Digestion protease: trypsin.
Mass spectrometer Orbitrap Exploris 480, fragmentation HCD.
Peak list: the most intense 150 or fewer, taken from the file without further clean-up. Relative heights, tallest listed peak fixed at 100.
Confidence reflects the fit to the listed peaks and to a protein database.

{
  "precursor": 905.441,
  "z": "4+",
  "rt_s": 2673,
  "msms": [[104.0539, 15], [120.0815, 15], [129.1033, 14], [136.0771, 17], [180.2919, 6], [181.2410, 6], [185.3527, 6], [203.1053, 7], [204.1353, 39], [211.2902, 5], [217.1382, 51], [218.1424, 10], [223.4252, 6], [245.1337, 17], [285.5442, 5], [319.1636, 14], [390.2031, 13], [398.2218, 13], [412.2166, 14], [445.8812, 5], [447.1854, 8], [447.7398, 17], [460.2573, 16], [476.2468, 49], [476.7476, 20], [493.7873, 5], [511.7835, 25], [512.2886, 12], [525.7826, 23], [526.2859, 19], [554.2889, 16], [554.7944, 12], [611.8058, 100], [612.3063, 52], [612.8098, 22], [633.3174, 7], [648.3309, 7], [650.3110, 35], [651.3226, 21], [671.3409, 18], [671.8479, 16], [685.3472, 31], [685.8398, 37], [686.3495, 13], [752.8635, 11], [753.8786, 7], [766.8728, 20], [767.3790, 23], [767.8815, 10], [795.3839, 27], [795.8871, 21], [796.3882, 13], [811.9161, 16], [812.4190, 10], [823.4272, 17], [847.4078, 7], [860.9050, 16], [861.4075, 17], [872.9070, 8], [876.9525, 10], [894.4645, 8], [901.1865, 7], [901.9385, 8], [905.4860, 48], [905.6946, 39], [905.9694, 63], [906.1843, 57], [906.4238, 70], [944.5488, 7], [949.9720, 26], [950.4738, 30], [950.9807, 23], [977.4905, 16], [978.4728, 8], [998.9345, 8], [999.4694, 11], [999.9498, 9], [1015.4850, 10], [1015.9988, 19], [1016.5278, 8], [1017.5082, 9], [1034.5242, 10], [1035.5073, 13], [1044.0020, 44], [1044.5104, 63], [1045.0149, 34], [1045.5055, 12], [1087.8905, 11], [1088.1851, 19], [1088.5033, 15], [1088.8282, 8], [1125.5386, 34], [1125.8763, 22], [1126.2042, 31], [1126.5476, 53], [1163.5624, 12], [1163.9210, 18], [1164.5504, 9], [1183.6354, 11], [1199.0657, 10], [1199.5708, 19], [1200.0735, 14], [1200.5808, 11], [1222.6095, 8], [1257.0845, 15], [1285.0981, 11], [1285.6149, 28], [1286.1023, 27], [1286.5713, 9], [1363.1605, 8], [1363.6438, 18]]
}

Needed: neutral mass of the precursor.
(m/z − 1.00728) × 4 = 3617.735 Da.

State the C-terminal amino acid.
K, lysine.

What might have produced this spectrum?
MIIGRDHAGVGDFYGMFEAQEIFDRIPYADGK - very high, 99%

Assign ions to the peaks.
104.0539 is imm M | 120.0815 is imm F | 129.1033 is y1-H2O | 136.0771 is imm Y | 204.1353 is y2 | 217.1382 is a2 | 218.1424 is a2 13C | 245.1337 is b2 | 319.1636 is y3 | 390.2031 is y4 | 412.2166 is b7++ | 447.7398 is b8++ | 460.2573 is y8++ | 476.2468 is b9++ | 476.7476 is b9++ 13C | 525.7826 is b10++ | 526.2859 is b10++ 13C | 554.2889 is b11++ | 554.7944 is b11++ 13C | 611.8058 is b12++ | 612.3063 is b12++ 13C | 612.8098 is b12++ 13C2 | 650.3110 is y6 | 685.3472 is b13++ | 766.8728 is b14++ | 767.3790 is y13-H2O++ | 767.8815 is y13-H2O++ 13C | 795.3839 is b15++ | 795.8871 is b15++ 13C | 796.3882 is b15++ 13C2 | 811.9161 is y14++ | 812.4190 is y14++ 13C | 823.4272 is b7 | 860.9050 is b16++ | 861.4075 is b16++ 13C | 894.4645 is b8 | 901.1865 is precursor-NH3++++ | 949.9720 is y16++ | 950.4738 is y16++ 13C | 950.9807 is y16++ 13C2 | 978.4728 is y26+++ | 1015.4850 is y17++ | 1016.5278 is y9-H2O | 1017.5082 is y9-NH3 | 1034.5242 is y9 | 1035.5073 is y18-NH3++ | 1044.0020 is y18++ | 1044.5104 is y18++ 13C | 1045.0149 is y18++ 13C2 | 1125.5386 is y19++ | 1199.0657 is y20++ | 1199.5708 is y20++ 13C | 1200.0735 is y20++ 13C2 | 1200.5808 is y20++ 13C3 | 1222.6095 is b12 | 1285.0981 is y22++ | 1363.1605 is y24++

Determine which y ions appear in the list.
y2, y3, y4, y6, y8, y9, y14, y16, y17, y18, y19, y20, y22, y24 and y26.

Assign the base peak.
Peak at m/z 611.8058, assigned b12++: the first 12 residues (MIIGRDHAGVGD), charge 2+.